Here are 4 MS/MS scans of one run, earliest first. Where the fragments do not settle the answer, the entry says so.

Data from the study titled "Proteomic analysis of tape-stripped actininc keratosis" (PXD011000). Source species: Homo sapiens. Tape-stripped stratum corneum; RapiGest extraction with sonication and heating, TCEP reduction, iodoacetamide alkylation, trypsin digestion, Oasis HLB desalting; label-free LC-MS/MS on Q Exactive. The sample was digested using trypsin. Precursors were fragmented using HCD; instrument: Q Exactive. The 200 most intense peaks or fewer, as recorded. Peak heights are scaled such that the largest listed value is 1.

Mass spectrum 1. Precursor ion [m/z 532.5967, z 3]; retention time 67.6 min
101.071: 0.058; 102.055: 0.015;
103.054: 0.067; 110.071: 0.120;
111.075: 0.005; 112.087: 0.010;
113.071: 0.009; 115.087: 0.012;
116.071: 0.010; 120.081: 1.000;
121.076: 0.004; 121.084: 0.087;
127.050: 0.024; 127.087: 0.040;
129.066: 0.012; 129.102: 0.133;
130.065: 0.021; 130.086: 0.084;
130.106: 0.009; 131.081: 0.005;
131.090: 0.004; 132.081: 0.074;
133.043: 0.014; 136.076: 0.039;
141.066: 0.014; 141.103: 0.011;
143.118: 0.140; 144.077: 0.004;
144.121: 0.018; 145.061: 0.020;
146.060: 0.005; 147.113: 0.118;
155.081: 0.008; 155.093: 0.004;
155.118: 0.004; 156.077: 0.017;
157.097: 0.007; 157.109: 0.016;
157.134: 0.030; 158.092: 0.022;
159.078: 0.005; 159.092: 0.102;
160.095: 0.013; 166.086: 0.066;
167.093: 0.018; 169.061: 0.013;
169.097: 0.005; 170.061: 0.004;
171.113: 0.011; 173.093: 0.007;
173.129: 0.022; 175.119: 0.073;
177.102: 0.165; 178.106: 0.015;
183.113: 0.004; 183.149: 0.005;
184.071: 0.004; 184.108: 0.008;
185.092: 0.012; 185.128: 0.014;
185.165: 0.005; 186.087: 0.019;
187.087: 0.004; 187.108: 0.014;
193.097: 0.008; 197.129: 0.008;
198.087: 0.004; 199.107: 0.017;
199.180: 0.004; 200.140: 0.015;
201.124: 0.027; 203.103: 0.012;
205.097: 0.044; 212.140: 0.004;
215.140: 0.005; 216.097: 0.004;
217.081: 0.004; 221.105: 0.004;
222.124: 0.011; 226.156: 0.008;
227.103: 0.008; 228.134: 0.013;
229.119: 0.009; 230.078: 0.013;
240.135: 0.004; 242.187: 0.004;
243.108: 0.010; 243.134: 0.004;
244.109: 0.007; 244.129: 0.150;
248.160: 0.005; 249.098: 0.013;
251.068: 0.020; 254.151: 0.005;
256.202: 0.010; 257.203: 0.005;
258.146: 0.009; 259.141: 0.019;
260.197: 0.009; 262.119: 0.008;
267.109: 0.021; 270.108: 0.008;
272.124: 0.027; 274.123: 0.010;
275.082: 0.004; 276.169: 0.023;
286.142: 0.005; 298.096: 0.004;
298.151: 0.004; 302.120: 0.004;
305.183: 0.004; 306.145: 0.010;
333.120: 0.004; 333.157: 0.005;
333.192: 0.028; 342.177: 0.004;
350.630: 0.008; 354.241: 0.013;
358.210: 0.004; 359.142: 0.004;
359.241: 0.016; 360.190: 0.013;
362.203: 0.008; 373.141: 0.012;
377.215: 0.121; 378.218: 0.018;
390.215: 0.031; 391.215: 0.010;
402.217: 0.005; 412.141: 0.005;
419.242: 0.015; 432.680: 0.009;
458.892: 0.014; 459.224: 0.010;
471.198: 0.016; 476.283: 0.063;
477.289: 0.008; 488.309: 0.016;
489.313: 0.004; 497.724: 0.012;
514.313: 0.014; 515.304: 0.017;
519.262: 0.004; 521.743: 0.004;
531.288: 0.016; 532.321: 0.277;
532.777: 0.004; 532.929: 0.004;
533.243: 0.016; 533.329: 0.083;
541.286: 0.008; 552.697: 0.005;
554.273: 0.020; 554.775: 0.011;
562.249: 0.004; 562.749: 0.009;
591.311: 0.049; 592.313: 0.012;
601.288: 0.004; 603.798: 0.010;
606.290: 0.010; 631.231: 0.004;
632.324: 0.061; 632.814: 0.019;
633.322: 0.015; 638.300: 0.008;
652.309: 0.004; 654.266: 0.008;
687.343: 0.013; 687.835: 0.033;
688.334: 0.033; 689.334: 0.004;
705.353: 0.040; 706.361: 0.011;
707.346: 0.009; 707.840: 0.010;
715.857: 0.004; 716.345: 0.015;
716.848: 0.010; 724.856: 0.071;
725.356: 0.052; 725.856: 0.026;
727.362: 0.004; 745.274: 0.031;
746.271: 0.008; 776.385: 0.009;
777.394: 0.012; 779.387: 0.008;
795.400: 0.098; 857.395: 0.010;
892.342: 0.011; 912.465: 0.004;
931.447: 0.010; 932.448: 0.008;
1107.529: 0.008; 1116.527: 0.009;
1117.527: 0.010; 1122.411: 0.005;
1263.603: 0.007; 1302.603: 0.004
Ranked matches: {"FGQGVHH(+57.02)GLSEGWK": 0.35, "FGQGVH(+57.02)HGLSEGWK": 0.30}
Peak identities (top candidate): 147.113 (y1) | 333.192 (y2) | 390.215 (y3) | 519.262 (y4) | 606.290 (y5) | 360.190 (y6(2+)) | 1107.529 (y9) | 554.273 (y9(2+)) | 724.856 (y13(2+)) | 205.097 (b2) | 333.157 (b3) | 129.102 (y1-18) | 130.086 (y1-17) | 687.343 (y12-18(2+)) | 687.835 (y12-17(2+)) | 715.857 (y13-18(2+)) | 187.087 (b2-18) | 177.102 (a2) | 143.118 (int(GL-28)) | 157.097 (int(GV)) | 158.092 (int(GQ-28)) | 171.113 (int(GL)) | 173.129 (int(LS-28)) | 183.113 (int(LS-18)) | 186.087 (int(GQ)) | 201.124 (int(LS)) | 217.081 (int(SE)) | 240.135 (int(GLS-18)) | 243.108 (int(GQG)) | 244.109 (int(GW)) | 258.146 (int(GLS)) | 342.177 (int(GQGV)) | 101.071 (Q immonium) | 102.055 (E immonium) | 110.071 (H immonium) | 120.081 (F immonium) | 159.092 (W immonium) | 111.075 (H immonium isotope) | 121.084 (F immonium isotope) | 130.106 (y1-18 isotope) | 131.090 (y1-17 isotope) | 144.121 (int(GL-28) isotope) | 160.095 (W immonium isotope) | 178.106 (a2 isotope) | 391.215 (y3 isotope) | 554.775 (y9(2+) isotope) | 688.334 (y12-17(2+) isotope) | 725.356 (y13(2+) isotope) | 725.856 (y13(2+) 2nd isotope)

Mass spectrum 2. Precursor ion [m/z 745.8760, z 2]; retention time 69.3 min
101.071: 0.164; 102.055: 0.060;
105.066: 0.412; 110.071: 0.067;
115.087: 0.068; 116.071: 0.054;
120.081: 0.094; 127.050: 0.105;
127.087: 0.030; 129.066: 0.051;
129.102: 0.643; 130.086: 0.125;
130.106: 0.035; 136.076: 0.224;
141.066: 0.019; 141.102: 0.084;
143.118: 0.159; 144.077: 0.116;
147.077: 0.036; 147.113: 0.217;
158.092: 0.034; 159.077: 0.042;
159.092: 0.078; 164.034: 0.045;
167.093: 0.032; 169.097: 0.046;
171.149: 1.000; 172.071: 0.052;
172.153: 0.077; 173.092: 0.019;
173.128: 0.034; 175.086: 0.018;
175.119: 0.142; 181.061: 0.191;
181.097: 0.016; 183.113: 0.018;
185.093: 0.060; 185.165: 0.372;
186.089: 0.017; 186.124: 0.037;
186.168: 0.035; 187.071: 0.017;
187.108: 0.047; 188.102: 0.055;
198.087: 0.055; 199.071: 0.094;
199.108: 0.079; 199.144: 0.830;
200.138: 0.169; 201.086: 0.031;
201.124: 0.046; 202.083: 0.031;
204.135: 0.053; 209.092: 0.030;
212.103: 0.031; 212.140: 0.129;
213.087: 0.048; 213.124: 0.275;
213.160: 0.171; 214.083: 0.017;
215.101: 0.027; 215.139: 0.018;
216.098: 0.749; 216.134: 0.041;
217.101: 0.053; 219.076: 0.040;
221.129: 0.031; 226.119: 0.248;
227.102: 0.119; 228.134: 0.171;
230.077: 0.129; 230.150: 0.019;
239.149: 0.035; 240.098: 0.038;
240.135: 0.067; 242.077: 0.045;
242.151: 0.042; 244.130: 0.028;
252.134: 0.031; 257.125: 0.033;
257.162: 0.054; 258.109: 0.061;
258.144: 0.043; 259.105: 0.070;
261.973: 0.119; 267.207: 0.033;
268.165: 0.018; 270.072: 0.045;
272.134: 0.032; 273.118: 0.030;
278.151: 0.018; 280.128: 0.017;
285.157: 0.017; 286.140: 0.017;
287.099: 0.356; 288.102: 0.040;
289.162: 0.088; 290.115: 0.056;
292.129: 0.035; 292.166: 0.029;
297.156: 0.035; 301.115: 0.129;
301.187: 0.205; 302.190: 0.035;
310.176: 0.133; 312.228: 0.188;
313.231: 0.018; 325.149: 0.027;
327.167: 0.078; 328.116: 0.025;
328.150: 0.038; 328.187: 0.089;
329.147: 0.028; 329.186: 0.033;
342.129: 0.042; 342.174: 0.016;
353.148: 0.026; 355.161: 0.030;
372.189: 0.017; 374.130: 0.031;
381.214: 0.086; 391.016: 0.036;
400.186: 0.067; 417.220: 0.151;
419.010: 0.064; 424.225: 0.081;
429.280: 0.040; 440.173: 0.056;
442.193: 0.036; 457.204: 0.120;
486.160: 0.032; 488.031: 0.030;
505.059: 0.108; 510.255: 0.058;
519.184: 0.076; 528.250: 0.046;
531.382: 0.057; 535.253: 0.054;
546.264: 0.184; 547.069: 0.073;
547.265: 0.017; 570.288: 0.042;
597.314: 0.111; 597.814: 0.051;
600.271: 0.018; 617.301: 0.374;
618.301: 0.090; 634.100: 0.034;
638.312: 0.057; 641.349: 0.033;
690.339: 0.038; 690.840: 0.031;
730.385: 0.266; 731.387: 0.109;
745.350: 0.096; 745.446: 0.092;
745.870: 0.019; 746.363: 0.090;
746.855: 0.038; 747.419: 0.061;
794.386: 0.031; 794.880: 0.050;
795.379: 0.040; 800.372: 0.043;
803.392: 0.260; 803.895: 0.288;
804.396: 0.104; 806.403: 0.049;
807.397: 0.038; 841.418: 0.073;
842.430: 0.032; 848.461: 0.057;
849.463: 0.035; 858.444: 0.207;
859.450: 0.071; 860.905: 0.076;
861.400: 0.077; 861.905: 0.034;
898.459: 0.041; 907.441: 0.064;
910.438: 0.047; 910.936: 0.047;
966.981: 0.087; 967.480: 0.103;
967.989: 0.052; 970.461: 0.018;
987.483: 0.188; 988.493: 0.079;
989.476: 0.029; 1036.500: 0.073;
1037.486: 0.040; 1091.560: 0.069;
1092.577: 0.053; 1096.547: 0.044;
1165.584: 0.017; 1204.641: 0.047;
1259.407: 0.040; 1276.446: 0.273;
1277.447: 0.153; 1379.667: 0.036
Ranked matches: {"(+57.02)-NDLGWYQQKPGK": 0.35}
Peak identities: 147.113 (y1) | 204.135 (y2) | 301.187 (y3) | 429.280 (y4) | 848.461 (y7) | 1091.560 (y9) | 1204.641 (y10) | 172.071 (b1) | 287.099 (b2) | 400.186 (b3) | 457.204 (b4) | 129.102 (y1-18) | 130.086 (y1-17) | 186.124 (y2-18) | 187.108 (y2-17) | 270.072 (b2-17) | 440.173 (b4-17) | 144.077 (a1) | 259.105 (a2) | 372.189 (a3) | 745.870 (prec(2+)) | 101.071 (Q immonium) | 136.076 (Y immonium) | 159.092 (W immonium) | 130.106 (y1-18 isotope) | 288.102 (b2 isotope) | 302.190 (y3 isotope) | 849.463 (y7 isotope)

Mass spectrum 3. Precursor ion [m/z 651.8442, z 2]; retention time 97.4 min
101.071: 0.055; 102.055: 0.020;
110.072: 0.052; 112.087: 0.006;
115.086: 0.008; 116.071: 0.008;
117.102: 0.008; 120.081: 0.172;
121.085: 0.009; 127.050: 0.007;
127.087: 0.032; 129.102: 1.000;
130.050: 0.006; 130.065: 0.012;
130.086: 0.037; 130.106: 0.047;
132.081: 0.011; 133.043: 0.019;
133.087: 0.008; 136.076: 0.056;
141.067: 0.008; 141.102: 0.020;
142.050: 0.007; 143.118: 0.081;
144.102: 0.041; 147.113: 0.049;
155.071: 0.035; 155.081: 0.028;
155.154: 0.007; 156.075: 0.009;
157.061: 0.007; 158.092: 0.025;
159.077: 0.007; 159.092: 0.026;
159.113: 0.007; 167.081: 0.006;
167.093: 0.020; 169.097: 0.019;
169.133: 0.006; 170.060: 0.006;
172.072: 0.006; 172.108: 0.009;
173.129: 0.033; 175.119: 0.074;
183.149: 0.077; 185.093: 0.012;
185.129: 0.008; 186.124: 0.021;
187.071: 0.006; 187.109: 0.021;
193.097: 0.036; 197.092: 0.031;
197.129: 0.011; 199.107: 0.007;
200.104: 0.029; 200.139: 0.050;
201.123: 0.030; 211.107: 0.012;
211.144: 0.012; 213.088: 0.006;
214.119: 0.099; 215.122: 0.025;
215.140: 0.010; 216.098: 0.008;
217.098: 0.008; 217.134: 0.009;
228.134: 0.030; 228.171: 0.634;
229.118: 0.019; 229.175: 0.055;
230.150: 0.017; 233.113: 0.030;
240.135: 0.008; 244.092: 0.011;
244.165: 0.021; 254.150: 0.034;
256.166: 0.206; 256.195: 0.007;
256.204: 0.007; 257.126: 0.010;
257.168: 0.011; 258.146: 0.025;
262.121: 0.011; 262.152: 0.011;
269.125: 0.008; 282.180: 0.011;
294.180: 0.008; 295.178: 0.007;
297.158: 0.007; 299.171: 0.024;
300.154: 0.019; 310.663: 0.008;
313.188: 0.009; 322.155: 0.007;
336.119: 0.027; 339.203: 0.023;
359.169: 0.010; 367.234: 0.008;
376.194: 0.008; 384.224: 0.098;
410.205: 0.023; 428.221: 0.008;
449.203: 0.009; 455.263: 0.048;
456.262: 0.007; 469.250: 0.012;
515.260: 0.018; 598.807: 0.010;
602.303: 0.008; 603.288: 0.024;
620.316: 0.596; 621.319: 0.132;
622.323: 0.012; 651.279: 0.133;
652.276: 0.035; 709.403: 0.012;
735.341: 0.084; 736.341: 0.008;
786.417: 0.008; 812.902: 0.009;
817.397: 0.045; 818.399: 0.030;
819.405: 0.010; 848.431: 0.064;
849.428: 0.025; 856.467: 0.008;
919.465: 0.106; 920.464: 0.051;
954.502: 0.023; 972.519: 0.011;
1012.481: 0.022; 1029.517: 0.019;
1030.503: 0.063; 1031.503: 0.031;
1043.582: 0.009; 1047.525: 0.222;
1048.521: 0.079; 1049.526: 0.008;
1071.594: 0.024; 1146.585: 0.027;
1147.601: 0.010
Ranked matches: {"(+57.02)-VVQALDPFNSR": 0.85}
Peak identities: 175.119 (y1) | 262.152 (y2) | 376.194 (y3) | 620.316 (y5) | 310.663 (y5(2+)) | 735.341 (y6) | 848.431 (y7) | 919.465 (y8) | 1047.525 (y9) | 1146.585 (y10) | 256.166 (b2) | 384.224 (b3) | 455.263 (b4) | 158.092 (y1-17) | 359.169 (y3-17) | 602.303 (y5-18) | 603.288 (y5-17) | 1029.517 (y9-18) | 1030.503 (y9-17) | 515.260 (y9-18(2+)) | 129.102 (a1) | 228.171 (a2) | 172.108 (int(QA-28)) | 185.093 (int(DP-28)) | 185.129 (int(AL)) | 200.104 (int(QA)) | 200.139 (int(VQ-28)) | 201.123 (int(LD-28)) | 213.088 (int(DP)) | 228.134 (int(VQ)) | 229.118 (int(LD)) | 262.121 (int(FN)) | 299.171 (int(VQA)) | 300.154 (int(ALD)) | 313.188 (int(QAL)) | 101.071 (Q immonium) | 112.087 (R-17 immonium) | 120.081 (F immonium) | 121.085 (F immonium isotope) | 229.175 (a2 isotope) | 621.319 (y5 isotope) | 622.323 (y5 2nd isotope) | 736.341 (y6 isotope) | 849.428 (y7 isotope) | 920.464 (y8 isotope) | 1031.503 (y9-17 isotope) | 1048.521 (y9 isotope) | 1049.526 (y9 2nd isotope)

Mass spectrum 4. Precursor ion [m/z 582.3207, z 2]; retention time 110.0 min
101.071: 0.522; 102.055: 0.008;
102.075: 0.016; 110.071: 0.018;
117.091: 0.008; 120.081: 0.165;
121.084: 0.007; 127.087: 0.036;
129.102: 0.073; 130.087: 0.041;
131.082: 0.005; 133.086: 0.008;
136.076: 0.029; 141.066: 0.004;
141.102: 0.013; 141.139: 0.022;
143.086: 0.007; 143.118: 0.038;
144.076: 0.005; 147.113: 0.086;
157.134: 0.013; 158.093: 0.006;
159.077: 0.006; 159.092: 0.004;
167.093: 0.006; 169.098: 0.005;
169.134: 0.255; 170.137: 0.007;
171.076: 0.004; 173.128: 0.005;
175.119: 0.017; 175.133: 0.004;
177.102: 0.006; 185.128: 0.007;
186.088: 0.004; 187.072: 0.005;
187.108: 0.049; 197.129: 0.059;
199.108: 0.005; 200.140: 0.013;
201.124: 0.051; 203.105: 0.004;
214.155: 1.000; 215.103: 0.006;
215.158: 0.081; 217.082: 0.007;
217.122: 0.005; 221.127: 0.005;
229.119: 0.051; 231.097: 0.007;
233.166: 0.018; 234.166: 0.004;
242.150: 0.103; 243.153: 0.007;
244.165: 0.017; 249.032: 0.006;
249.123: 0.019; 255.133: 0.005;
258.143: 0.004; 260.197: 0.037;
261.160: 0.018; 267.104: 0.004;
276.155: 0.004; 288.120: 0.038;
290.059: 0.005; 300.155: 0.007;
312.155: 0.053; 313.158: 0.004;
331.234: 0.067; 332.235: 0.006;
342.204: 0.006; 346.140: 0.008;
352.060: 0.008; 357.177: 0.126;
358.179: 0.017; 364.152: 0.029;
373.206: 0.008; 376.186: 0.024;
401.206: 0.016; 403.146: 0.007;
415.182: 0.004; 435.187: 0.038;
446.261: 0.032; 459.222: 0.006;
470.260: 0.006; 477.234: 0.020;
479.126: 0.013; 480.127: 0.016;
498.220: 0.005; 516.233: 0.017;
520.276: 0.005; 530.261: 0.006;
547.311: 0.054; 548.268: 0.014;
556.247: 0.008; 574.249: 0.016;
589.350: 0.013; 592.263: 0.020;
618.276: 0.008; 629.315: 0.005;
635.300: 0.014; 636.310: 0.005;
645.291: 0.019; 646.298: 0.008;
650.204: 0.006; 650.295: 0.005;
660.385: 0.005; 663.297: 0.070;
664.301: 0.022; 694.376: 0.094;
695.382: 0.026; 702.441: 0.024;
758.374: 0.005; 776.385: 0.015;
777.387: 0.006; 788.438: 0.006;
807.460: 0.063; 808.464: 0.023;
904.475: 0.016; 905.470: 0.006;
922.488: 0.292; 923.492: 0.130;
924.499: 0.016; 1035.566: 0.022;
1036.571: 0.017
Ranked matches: {"(+57.02)-AIDLFTDAIK": 0.85}
Peak identities: 147.113 (y1) | 260.197 (y2) | 331.234 (y3) | 446.261 (y4) | 547.311 (y5) | 694.376 (y6) | 807.460 (y7) | 922.488 (y8) | 1035.566 (y9) | 242.150 (b2) | 357.177 (b3) | 470.260 (b4) | 129.102 (y1-18) | 130.087 (y1-17) | 904.475 (y8-18) | 101.071 (a1) | 214.155 (a2) | 157.134 (int(AI-28)) | 159.077 (int(DA-28)) | 185.128 (int(AI)) | 187.072 (int(DA)) | 201.124 (int(ID-28)) | 217.082 (int(TD)) | 221.127 (int(FT-28)) | 229.119 (int(ID)) | 233.166 (int(LF-28)) | 249.123 (int(FT)) | 261.160 (int(LF)) | 288.120 (int(TDA)) | 300.155 (int(DAI)) | 342.204 (int(IDL)) | 346.140 (int(FTD-18)) | 364.152 (int(FTD)) | 376.186 (int(DLF)) | 401.206 (int(TDAI)) | 435.187 (int(FTDA)) | 477.234 (int(DLFT)) | 120.081 (F immonium) | 102.075 (a1 isotope) | 121.084 (F immonium isotope) | 215.158 (a2 isotope) | 243.153 (b2 isotope) | 332.235 (y3 isotope) | 358.179 (b3 isotope) | 695.382 (y6 isotope) | 808.464 (y7 isotope) | 905.470 (y8-18 isotope) | 923.492 (y8 isotope) | 924.499 (y8 2nd isotope) | 1036.571 (y9 isotope)